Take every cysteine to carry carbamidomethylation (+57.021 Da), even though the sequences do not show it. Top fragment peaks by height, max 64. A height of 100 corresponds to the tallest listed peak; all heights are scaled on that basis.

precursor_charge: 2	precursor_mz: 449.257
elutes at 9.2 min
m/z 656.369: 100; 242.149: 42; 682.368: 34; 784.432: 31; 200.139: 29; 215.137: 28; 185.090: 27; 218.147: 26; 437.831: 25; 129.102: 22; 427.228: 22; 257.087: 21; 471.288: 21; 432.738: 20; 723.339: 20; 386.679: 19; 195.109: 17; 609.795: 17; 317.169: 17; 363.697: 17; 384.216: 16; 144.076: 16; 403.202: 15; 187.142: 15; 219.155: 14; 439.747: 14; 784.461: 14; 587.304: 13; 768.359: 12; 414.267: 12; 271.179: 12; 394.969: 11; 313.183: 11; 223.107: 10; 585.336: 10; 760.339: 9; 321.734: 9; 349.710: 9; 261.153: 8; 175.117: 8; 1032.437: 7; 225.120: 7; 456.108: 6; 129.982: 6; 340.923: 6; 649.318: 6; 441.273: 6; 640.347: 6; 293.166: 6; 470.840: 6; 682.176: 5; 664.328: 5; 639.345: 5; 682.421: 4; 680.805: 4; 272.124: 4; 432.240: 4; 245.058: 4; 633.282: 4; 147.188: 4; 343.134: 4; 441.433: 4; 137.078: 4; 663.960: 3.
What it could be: {"LQANGPVAK": 0.90}
Monoisotopic mass: 896.5080 Da; Explained intensity: 38%; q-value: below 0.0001; Protein's organism: Homo sapiens; Stretches of unproven order: P6-V7, A8-K9
Fragment annotation:
129.102 y1-H2O
200.139 y2-H2O
218.147 y2
225.120 b2-NH3
242.149 b2
293.166 y6²⁺
313.183 b3
414.267 y4
427.228 b4
471.288 y5
585.336 y6
639.345 y7-NH3
656.369 y7
784.432 y8

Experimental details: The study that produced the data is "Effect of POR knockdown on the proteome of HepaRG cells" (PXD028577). Species: Homo sapiens. Experimental condition: strain: HepaRG; material: differentiated HepaRG cells; genotype: vector control. Proteolysis was carried out with trypsin. Data were collected on 6550 iFunnel Q-TOF LC/MS.